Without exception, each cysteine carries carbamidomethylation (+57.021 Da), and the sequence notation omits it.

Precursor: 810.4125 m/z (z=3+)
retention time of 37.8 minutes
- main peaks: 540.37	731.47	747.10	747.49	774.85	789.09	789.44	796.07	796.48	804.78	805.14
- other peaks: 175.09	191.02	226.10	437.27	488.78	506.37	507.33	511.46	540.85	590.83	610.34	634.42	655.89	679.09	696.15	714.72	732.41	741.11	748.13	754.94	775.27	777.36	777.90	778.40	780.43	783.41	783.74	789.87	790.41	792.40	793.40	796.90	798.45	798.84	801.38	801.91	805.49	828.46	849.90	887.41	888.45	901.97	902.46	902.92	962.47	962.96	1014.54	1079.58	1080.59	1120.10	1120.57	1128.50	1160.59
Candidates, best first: {"(+43.01)-M(+15.99)PGGPKPGGGPGLSTPGGHPKPPHR": "40%"}
Observed mass: 2428.216 Da
Peak labels: 175.09 -> y1; 191.02 -> b1; 506.37 -> y4; 507.33 -> y4 M+1; 540.37 -> y10(2+); 610.34 -> b6-17; 731.47 -> y6; 732.41 -> y6 M+1; 747.10 -> y24(3+); 796.48 -> y16(2+); 804.78 -> parent-18(3+); 849.90 -> b19(2+); 901.97 -> y19(2+); 962.47 -> b21(2+); 1014.54 -> y21(2+); 1079.58 -> y10; 1080.59 -> y10 M+1; 1120.57 -> y24(2+)

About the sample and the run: The biological material was derived from Homo sapiens. Digestion enzyme: trypsin. These are HCD spectra acquired on Orbitrap Fusion Lumos. The fragment scans are low resolution (about ±0.5 m/z).